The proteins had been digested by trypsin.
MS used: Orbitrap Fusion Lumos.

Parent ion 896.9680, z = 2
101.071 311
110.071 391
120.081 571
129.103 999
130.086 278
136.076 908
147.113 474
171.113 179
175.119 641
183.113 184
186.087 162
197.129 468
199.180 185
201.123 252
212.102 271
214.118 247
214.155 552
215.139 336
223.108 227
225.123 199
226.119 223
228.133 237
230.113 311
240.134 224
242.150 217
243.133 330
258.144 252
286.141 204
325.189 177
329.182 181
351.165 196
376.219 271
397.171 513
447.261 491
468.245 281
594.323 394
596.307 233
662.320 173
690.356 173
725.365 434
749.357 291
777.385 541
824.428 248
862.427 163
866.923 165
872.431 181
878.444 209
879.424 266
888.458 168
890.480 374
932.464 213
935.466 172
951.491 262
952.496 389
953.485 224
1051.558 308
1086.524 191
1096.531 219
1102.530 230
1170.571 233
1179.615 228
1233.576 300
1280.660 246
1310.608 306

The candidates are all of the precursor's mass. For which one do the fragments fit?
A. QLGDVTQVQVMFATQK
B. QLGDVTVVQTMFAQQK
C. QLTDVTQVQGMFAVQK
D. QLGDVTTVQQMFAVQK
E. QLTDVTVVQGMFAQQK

Candidate A, QLGDVTQVQVMFATQK. Matching the b and y ions to the spectrum gives 11 for A, 4 for B, 2 for C, 4 for D and 2 for E.

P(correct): 99%
Annotation:
y1+: 147.113
y3+: 376.219
y4+: 447.261
y5+: 594.323
y6+: 725.365
y7+: 824.428
y8+: 952.496
y9+: 1051.558
y10+: 1179.615
y11+: 1280.660
b2+: 242.150
y1-H2O+: 129.103
y1-NH3+: 130.086
y2-NH3+: 258.144
y8-NH3+: 935.466
b2-NH3+: 225.123
b4-NH3+: 397.171
b6-H2O+: 596.307
b9-H2O+: 951.491
a1+: 101.071
a2+: 214.155
prec-NH3++: 888.458
internal LGD: 286.141
internal VTQ: 329.182
immonium F: 120.081